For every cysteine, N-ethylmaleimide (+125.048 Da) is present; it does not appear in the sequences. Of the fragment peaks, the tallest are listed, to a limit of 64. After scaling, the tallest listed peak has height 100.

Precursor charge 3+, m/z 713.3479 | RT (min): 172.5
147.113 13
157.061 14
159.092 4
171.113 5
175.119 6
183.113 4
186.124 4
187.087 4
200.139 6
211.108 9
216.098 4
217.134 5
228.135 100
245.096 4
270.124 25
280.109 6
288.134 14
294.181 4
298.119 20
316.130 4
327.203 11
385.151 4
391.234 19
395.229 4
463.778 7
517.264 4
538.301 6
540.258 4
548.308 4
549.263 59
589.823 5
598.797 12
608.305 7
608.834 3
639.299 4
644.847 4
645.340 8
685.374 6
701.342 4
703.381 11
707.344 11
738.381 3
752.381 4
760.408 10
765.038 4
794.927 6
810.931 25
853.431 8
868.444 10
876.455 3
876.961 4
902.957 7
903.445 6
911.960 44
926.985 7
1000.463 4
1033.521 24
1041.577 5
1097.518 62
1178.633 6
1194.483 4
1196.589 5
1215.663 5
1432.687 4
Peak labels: 147.113 = y1 +K, 294.181 = y2 +F, 391.234 = y3 +P, 538.301 = y4 +F, 685.374 = y5 +F, 463.778 = y7(2+) +IK, 1041.577 = y8 +D, 1178.633 = y9 +H, 589.823 = y9(2+), 703.381 = y11(2+) +VQ, 760.408 = y12(2+) +N, 810.931 = y13(2+) +T, 868.444 = y14(2+) +D, 911.960 = y15(2+) +S, 608.305 = y15(3+), 316.130 = b2 +EW, 644.847 = y10-H2O(2+), 645.340 = y10-NH3(2+), 902.957 = y15-H2O(2+), 903.445 = y15-NH3(2+), 298.119 = b2-H2O, 385.151 = b3-H2O, 1194.483 = b10-H2O, 288.134 = a2, 707.344 = parent-H2O(3+), 159.092 = imm(W)
Candidate: EWSDTNVQHDIKFFPFK
Reliability: 0.99
PTMs: none
Elemental formula: C101H140N24O28
Monoisotopic mass: 2137.0269 Da
Precursor mass error: -2.3 ppm
Matched intensity: 37%
Cleavages seen: 13 of 16
Protein's organism: Drosophila melanogaster
Measured neutral mass: 2137.022 Da
Likely co-fragmented peptide: LNVPM(ox)TLEDFTK, 2+, precursor 712.36. Ions: 228.135 = b2, 327.203 = b3, 395.229 = y3, 639.299 = y5, 752.381 = y6, 853.431 = y7, 1000.463 = y8, 1097.518 = y9, 1196.589 = y10

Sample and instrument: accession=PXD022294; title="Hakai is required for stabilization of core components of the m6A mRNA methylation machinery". Sample: Drosophila melanogaster. Sample conditions: strain: S2R+; material: cells; genotype: control knockdown (lacZ dsRNA). Proteolytic enzyme: trypsin. Tandem mass spectra were obtained on Q Exactive Plus by means of HCD fragmentation.